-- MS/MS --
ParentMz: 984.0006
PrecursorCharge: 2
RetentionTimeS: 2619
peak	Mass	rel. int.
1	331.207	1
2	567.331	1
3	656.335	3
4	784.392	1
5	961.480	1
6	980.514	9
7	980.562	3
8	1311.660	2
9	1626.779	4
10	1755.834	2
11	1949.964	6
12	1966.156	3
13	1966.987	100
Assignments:
331.207	y3 +VGR
567.331	y5 +HV
784.392	y7 +GC[Carbamidomethyl]
980.514	y9 +PV
1311.660	y12 +PSF
1626.779	y15 +SNN
656.335	b6
1966.987	parent
Leading candidate: VIQSNNPSFPVGC[Carbamidomethyl]HVVGR
Probability correct: 90%
Modifications: carbamidomethylation on C13
Monoisotopic mass: 1965.9843 Da
Mass error: +1.2 ppm
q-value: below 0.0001
Precursor neutral mass: 1965.987 Da

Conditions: The peptides result from digestion with trypsin. Instrument used: timsTOF Pro.